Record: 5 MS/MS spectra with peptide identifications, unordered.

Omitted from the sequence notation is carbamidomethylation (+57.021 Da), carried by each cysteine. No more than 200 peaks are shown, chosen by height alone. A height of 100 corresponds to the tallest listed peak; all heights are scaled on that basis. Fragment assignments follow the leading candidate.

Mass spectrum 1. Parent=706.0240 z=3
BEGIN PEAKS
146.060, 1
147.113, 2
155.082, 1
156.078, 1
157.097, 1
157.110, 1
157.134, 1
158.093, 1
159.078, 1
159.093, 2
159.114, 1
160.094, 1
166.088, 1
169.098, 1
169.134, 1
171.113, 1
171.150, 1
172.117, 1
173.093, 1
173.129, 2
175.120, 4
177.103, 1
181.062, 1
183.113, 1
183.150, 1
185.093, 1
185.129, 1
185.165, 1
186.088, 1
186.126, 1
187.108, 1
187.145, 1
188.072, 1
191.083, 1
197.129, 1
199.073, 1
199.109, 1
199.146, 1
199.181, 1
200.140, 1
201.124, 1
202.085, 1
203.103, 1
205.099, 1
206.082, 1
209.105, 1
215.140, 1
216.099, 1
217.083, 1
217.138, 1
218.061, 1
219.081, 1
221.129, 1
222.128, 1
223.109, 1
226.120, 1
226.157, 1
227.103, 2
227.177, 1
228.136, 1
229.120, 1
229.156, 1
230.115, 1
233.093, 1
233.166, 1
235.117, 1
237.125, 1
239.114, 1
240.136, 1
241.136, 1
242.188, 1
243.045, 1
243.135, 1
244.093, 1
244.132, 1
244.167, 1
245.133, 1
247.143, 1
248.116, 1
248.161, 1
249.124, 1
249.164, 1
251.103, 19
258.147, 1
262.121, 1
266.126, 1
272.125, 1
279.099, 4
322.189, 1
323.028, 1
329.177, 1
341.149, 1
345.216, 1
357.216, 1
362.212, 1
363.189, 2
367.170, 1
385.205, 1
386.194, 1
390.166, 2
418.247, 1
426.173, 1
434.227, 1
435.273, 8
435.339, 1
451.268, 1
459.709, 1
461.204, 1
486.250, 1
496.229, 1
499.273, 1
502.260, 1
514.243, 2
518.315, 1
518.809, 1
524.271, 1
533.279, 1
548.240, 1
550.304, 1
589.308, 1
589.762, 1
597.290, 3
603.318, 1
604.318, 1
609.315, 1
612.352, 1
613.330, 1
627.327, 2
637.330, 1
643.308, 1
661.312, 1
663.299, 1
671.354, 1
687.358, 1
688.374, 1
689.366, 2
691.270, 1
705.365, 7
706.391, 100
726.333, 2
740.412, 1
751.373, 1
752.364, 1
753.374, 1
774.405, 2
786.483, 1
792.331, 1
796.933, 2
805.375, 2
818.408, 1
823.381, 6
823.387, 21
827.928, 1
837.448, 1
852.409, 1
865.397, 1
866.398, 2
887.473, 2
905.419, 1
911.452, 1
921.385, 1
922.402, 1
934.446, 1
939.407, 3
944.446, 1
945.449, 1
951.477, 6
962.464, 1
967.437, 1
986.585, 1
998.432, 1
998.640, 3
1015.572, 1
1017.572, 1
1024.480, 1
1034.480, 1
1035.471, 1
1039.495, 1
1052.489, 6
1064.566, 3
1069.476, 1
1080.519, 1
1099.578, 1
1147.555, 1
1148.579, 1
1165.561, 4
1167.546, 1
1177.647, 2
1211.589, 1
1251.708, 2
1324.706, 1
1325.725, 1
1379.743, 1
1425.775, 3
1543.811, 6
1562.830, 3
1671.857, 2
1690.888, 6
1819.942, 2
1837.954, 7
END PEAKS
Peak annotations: y1 (147.113); y3 (363.189); y4 (434.227); y5 (597.290); y6 (726.333); y7 (823.381); y8 (951.477); y9 (1064.566); y10 (1177.647); y11 (1324.706); y12 (1425.775); y13 (1562.830); y15 (1690.888); y16 (1837.954); b2 (279.099); b7 (792.331); b8 (939.407); b9 (1052.489); b10 (1165.561); y2-H2O (258.147); y3-H2O^2+ (173.093); y4-NH3^2+ (209.105); y7-H2O (805.375); y8-NH3 (934.446); y9-NH3^2+ (524.271); y16-H2O (1819.942); b8-H2O (921.385); b8-H2O^2+ (461.204); b9-H2O (1034.480); b10-H2O (1147.555); b12-NH3^2+ (687.358); b13-H2O^2+ (751.373); a2 (251.103); int AS (159.078); int FG-CO (177.103); int SE-H2O (199.073); int PE-CO (199.109); int LI-CO (199.181); int FG (205.099); int SE (217.083); int TF-CO (221.129); int KP (226.157); int PE (227.103); int LI (227.177); int HT (239.114); int IK (242.188); int TF (249.124); int GAH (266.126); int PEY (390.166); int PEYAS (548.240)
Leading candidate: DYFGAHTFLIKPEYASEK
Confidence: good
Other candidates: none
Precursor mass error: +8.9 ppm
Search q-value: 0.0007
Precursor neutral mass: 2115.050 Da

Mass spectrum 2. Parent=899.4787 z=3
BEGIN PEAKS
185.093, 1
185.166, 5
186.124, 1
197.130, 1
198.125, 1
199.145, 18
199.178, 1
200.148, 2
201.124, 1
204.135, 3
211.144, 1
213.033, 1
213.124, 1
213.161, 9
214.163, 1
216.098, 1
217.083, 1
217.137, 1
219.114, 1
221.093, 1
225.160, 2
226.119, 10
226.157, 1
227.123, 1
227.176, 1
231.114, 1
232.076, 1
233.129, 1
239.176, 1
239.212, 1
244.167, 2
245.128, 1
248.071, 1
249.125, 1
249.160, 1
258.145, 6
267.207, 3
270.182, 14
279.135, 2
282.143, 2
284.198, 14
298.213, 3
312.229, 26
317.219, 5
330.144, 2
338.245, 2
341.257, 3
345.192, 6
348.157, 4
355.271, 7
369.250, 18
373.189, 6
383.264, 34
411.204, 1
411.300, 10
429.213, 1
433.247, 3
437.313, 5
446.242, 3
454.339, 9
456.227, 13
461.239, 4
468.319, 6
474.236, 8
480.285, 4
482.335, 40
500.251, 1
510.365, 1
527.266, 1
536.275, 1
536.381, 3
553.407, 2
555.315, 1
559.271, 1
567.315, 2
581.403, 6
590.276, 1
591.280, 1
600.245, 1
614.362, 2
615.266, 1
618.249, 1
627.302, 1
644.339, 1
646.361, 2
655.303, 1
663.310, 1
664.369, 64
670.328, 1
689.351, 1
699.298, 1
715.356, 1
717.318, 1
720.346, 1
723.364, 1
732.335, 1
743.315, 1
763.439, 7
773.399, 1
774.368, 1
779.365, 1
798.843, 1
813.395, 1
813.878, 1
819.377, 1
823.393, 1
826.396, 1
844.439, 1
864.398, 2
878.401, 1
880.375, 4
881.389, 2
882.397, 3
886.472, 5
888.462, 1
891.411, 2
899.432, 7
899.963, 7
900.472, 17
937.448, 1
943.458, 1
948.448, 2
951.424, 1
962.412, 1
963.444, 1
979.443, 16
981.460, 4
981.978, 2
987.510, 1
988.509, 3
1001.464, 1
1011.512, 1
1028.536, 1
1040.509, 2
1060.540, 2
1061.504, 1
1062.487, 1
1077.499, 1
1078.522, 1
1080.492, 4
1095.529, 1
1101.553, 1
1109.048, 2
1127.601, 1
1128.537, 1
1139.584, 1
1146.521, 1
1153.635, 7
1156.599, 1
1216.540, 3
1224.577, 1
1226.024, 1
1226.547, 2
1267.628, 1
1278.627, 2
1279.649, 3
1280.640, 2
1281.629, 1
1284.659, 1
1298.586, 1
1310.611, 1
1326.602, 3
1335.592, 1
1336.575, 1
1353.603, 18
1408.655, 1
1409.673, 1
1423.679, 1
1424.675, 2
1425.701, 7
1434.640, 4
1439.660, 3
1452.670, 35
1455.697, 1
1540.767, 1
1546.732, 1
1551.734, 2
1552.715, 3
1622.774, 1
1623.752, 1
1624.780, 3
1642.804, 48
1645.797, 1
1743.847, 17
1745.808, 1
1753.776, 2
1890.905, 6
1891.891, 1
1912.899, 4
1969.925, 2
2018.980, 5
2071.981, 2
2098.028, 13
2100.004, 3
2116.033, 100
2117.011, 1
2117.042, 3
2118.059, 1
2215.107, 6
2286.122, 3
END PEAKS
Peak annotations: y2 (204.135); y3 (317.219); y4 (480.285); y5 (567.315); y6 (664.369); y7 (763.439); y14 (1642.804); y15 (1743.847); y16 (1890.905); y18 (2018.980); y19 (2116.033); y20 (2215.107); y21 (2286.122); b2 (199.145); b3 (312.229); b4 (411.300); b5 (482.335); b6 (581.403); y2-H2O (186.124); y6-H2O (646.361); y10-NH3 (1139.584); y14-H2O (1624.780); y14-NH3^2+ (813.395); y16-NH3^2+ (937.448); y19-H2O (2098.028); a5 (454.339); a6 (553.407); int PS (185.093); int VL-CO (185.166); int VP (197.130); int VL (213.161); int AF (219.114); int PGA (226.119); int FT-H2O (231.114); int FT (249.125); int VAV (270.182); int LVA (284.198); int PSY-H2O (330.144); int PSY (348.157); int PGAF (373.189); int VLVA (383.264); int PSYL (461.239); int PGAFT (474.236); int PTCQQQ (743.315); b2 isotope (200.148); int VL isotope (214.163); int PGA isotope (227.123); y19 isotope (2117.042); y19 2nd isotope (2118.059)
Leading candidate: VVLVAVPGAFTPTCQQQHVPSYLGK
Confidence: firm
Other candidates: none
Precursor mass error: -0.5 ppm
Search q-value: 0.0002
Precursor neutral mass: 2695.414 Da

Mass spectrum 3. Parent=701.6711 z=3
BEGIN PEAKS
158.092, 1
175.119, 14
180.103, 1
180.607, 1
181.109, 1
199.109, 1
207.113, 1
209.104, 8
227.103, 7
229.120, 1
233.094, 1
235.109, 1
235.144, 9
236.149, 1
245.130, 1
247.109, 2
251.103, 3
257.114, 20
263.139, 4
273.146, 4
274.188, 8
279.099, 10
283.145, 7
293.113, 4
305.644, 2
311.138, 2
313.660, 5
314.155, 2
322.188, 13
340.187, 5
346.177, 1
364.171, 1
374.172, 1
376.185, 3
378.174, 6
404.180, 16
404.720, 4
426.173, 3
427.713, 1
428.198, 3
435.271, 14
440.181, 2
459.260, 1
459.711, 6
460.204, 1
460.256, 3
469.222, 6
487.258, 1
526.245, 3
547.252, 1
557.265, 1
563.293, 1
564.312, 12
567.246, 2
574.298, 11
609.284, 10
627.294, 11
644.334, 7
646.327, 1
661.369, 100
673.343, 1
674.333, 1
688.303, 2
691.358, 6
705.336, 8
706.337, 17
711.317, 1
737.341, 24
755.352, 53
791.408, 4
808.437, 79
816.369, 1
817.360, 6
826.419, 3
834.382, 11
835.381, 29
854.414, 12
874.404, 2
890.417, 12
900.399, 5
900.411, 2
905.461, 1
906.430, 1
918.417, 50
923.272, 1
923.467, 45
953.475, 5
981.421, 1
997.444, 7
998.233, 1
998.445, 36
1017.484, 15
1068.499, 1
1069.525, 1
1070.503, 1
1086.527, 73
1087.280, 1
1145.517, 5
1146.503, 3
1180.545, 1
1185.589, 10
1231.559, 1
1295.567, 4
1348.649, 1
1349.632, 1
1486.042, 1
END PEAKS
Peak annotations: y1 (175.119); y3 (435.271); y4 (564.312); y5 (661.369); y6 (808.437); y6^2+ (404.720); y7 (923.467); y8 (1086.527); y9 (1185.589); y10 (1348.649); b2 (209.104); b3 (322.188); b4 (469.222); b5 (526.245); b6 (627.294); b7 (755.352); b8 (918.417); b8^2+ (459.711); b9 (1017.484); b10 (1180.545); b11 (1295.567); y1-NH3 (158.092); y5-NH3 (644.334); y6-NH3 (791.408); y7-H2O (905.461); y7-NH3 (906.430); b6-CH4SO (563.293); b6-H2O (609.284); b7-CH4SO (691.358); b7-H2O (737.341); b8-CH4SO (854.414); b8-H2O (900.399); a2 (181.109); a8 (890.417); int PE-CO (199.109); int PE (227.103); int YV-CO (235.144); int FP (245.130); int YD-CO (251.103); int YV (263.139); int YD (279.099); int PEL (340.187); int FPE (374.172); int FPEL (487.258); int YV-CO isotope (236.149)
Leading candidate: AHLM(+15.99)GTQYVYDFPELFR
Confidence: firm
Other candidates: none
Precursor mass error: -0.8 ppm
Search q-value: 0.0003
Precursor neutral mass: 2101.991 Da

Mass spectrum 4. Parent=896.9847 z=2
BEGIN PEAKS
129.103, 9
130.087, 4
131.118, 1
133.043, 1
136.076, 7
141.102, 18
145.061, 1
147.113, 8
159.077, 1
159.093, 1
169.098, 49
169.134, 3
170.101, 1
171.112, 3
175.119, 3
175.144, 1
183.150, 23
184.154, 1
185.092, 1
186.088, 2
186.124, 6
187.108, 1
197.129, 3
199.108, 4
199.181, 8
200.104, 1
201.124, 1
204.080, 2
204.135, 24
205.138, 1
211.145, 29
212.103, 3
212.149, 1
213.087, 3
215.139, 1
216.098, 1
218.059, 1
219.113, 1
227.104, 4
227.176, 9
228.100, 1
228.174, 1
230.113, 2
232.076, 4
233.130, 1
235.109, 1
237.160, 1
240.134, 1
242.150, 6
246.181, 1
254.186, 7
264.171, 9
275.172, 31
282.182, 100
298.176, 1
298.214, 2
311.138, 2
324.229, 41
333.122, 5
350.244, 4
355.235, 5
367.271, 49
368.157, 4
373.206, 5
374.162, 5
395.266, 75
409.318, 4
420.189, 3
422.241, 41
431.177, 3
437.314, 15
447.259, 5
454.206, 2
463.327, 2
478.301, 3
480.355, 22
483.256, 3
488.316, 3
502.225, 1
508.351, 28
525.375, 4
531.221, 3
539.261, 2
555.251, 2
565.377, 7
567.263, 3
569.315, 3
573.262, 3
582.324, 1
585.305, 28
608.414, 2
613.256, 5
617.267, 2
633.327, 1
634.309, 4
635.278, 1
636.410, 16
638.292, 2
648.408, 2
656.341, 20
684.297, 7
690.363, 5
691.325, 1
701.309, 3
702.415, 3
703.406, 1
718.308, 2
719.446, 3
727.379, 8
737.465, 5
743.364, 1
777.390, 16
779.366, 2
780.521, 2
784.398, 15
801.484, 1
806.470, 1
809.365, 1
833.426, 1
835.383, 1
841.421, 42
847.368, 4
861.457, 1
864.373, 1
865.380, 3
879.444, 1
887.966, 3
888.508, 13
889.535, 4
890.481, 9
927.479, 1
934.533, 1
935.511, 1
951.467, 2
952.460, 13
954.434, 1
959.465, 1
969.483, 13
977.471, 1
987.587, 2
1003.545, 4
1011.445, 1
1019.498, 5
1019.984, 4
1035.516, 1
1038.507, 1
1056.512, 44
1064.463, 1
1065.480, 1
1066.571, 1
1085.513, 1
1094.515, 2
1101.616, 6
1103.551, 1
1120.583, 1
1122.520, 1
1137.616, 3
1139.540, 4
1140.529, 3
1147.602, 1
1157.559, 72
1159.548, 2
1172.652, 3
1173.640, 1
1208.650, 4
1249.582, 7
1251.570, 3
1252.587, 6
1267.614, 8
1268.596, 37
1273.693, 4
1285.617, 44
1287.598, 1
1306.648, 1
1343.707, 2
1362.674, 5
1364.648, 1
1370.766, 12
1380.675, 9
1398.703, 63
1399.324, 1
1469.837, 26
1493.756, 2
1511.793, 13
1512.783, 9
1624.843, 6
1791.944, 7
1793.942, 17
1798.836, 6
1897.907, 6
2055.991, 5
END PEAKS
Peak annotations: y1 (147.113); y2 (204.135); y3 (275.172); y4 (422.241); y5 (585.305); y6 (656.341); y7 (727.379); y8 (784.398); y9 (841.421); y10 (969.483); y11 (1056.512); y12 (1157.559); y13 (1285.617); y14 (1398.703); y15 (1511.793); b2 (169.098); b3 (282.182); b4 (395.266); b5 (508.351); b6 (636.410); y1-H2O (129.103); y1-NH3 (130.087); y2-H2O (186.124); y2-NH3 (187.108); y10-NH3 (952.460); y11-H2O (1038.507); y12-H2O (1139.540); y12-NH3 (1140.529); y13-H2O (1267.614); y13-NH3 (1268.596); y13-H2O^2+ (634.309); b3-H2O (264.171); b7-H2O (719.446); b8-H2O (806.470); b9-H2O (934.533); a2 (141.102); a3 (254.186); a4 (367.271); a5 (480.355); a6 (608.414); int PI-CO (183.150); int QG (186.088); int II-CO (199.181); int GAA (200.104); int PI (211.145); int QT-H2O (212.103); int SQ (216.098); int FA (219.113); int II (227.176); int QT (230.113); int AY (235.109); int LQ (242.150); int YF (311.138); int PII (324.229); int ILQ (355.235); int PIIL (437.314); Imm-Y (136.076); b2 isotope (170.101); int PI-CO isotope (184.154); y2 isotope (205.138); int PI isotope (212.149); y15 isotope (1512.783)
Leading candidate: APIILQTSQGGAAYFAGK
Confidence: firm
Other candidates: none
Precursor mass error: +1.6 ppm
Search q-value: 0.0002
Precursor neutral mass: 1791.955 Da

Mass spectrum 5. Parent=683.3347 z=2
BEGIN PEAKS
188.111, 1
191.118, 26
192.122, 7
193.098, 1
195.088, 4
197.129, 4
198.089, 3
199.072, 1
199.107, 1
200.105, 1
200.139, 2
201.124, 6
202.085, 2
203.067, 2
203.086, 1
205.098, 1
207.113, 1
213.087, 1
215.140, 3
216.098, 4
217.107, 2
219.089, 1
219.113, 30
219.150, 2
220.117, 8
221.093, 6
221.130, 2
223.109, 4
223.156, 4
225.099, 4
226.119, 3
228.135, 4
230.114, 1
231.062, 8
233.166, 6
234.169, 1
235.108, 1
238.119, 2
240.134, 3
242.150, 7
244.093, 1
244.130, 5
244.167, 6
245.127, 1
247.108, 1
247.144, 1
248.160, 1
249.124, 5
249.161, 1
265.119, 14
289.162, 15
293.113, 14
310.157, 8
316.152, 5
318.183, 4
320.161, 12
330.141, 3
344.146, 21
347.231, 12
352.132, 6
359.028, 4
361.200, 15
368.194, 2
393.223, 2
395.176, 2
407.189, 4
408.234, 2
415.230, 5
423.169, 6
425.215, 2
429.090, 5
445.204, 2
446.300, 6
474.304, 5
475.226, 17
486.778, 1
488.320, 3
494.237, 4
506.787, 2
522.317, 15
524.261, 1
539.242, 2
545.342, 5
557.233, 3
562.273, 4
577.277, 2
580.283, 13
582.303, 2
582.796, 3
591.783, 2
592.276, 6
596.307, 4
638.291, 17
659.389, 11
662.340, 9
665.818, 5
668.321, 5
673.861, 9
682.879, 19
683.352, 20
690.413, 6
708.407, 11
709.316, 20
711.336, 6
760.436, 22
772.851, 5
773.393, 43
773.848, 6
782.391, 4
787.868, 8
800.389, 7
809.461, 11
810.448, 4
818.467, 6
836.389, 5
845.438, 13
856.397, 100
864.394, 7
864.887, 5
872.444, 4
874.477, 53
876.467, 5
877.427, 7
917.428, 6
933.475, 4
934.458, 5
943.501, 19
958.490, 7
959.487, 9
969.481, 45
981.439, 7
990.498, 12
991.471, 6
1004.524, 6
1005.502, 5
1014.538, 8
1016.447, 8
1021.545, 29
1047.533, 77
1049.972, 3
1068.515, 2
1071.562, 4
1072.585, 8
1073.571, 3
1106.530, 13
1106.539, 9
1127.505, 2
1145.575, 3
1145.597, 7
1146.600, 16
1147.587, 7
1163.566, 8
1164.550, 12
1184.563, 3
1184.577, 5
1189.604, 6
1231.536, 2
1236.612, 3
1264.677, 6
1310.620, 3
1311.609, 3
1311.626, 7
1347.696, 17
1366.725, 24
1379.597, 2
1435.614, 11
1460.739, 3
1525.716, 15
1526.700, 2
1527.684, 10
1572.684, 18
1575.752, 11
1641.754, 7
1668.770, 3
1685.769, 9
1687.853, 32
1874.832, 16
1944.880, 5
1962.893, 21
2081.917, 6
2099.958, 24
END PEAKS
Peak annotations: y2 (361.200); y4 (577.277); y6 (773.393); y8 (943.501); y9 (1014.538); y10 (1145.597); b2 (221.093); b3 (352.132); b4 (423.169); y11-H2O (1184.577); b2-H2O (203.086); b9-H2O (872.444); a2 (193.098); a4 (395.176)
Leading candidate: YGMAVAPVTDWR
Confidence: good
Other candidates: none
Precursor mass error: +0.1 ppm
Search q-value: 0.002
Precursor neutral mass: 1364.655 Da

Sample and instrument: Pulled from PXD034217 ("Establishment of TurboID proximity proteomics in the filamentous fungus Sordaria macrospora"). The sample was prepared from Sordaria macrospora. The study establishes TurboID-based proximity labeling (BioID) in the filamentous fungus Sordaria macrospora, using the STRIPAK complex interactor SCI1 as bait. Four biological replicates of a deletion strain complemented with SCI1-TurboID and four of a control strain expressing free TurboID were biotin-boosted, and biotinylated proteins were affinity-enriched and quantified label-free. Proteins were digested with trypsin. Instrument used: Q Exactive HF. The software merged each recognised isotope cluster into one peak at charge 1.